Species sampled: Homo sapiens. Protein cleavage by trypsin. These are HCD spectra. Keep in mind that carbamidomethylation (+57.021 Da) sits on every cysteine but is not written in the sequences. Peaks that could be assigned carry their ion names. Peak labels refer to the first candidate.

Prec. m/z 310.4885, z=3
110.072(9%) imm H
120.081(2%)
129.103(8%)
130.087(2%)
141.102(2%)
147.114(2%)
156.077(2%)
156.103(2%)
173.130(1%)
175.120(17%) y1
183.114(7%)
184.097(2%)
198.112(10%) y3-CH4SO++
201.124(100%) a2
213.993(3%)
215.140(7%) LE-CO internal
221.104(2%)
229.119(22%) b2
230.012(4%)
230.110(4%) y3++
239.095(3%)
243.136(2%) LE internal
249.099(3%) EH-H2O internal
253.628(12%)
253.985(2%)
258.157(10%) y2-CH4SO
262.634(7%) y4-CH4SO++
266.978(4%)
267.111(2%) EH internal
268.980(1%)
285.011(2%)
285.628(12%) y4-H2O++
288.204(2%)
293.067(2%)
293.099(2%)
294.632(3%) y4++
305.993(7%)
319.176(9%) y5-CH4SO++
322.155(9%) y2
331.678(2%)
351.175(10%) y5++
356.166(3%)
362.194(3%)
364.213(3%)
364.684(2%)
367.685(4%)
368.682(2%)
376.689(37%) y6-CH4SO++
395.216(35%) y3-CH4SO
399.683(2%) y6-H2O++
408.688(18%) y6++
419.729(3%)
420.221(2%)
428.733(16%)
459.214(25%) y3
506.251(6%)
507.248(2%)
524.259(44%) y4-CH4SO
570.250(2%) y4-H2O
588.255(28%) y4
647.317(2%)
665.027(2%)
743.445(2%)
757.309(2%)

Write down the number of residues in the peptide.
7 residues.

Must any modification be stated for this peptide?
Yes, this peptide carries oxidation on M6.

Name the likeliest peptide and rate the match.
IDLEHM(+15.99)R
Estimated probability: 99%

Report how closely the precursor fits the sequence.
Calculated m/z 310.4885 implies an error of 0.0 ppm.

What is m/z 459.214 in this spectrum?
m/z 459.214: y3, the last 3 residues (HMR), charge 1+.

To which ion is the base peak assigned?
The ion a2 accounts for m/z 201.124: the first 2 residues (ID), charge 1+, minus CO.

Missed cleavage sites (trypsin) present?
No, none.